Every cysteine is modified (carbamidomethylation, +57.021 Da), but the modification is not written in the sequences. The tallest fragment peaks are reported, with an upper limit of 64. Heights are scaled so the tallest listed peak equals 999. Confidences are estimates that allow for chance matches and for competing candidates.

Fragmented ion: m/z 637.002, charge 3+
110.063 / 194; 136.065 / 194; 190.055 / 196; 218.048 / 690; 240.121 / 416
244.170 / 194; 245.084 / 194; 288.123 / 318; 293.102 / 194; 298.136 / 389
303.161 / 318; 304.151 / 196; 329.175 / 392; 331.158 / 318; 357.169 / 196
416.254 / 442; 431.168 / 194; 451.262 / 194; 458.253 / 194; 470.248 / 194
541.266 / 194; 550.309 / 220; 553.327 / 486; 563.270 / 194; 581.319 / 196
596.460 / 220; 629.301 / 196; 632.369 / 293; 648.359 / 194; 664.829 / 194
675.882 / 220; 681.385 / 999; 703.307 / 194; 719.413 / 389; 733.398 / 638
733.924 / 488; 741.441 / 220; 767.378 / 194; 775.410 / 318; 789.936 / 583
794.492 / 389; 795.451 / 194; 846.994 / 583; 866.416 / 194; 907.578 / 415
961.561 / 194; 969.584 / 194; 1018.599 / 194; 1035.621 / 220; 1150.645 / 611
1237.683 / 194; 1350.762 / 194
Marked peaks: 553.33 -> y5; 632.37 -> y11++; 675.88 -> y12++; 681.39 -> y6; 733.40 -> y13++; 789.94 -> y14++; 1018.60 -> y9-NH3; 1035.62 -> y9; 1150.65 -> y10; 1350.76 -> y12
Sequences that fit: {"GCILDSLDQIIQHLAGR": "99%"}
Mods: only the fixed ones
Monoisotopic mass: 1907.9887 Da
Share of listed intensity explained: 28%
Cleavages seen: 8 of 16
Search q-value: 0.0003
Protein match: Regulator of telomere elongation helicase 1 (RTEL1, Q9NZ71)
Protein positions: 363-379
Neutral mass: 1907.984 Da
Residues whose order the peaks leave open: G1-I3, Q9-I11, H13-R17

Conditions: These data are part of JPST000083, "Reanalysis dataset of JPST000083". Organism(s): Homo sapiens. Conditions of this sample: strain: 414C2 induced pluripotent stem cell line; material: cells. The peptides result from digestion with trypsin. The peptides were measured on TripleTOF 5600.